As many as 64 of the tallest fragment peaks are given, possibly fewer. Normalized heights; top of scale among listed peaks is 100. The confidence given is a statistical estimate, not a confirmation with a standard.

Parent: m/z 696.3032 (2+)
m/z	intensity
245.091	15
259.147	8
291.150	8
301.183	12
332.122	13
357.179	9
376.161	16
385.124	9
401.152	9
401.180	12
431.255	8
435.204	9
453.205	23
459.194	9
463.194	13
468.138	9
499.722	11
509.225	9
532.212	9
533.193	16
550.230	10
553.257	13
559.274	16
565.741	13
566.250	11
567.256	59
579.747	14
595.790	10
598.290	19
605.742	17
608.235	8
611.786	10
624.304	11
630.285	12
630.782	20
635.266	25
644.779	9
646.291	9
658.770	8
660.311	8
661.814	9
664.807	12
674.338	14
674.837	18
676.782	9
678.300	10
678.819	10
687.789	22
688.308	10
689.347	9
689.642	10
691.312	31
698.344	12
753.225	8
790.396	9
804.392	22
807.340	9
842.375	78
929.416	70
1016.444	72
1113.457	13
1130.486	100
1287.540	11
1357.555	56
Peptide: NFNSSFQNYDR
Probability correct: 99%
Other contenders: n/a
Calculated mass: 1390.5902 Da
Mass error: +1.2 ppm
Intensity explained: 50%
Bonds covered: 6 of 10
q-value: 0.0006
Protein: Iron complex outermembrane recepter protein (SAMN05444388_10520, A0A1M5NI94)
Taxon: Flavobacterium johnsoniae
Precursor neutral mass: 1390.592 Da
Order not shown by the fragments: N1-F2, F6-Q7, Y9-R11
Assignments: 453.21: y3 +YDR, 567.26: y4 +N, 842.38: y6 +FQ, 929.42: y7 +S, 1016.44: y8 +S, 1130.49: y9 +N, 565.74: y9++, 376.16: b3 +NFN, 463.19: b4 +S, 550.23: b5 +S, 435.20: y3-H2O, 499.72: y8-H2O++, 1113.46: y9-NH3, 630.29: y10-H2O++, 245.09: b2-NH3, 532.21: b5-H2O, 533.19: b5-NH3, 807.34: b7-H2O, 687.79: prec-NH3++

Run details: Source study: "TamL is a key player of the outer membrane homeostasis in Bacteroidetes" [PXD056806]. The sample was prepared from Flavobacterium johnsoniae. The sample: medium: CYE medium. Protease: trypsin. These spectra were measured on timsTOF Pro.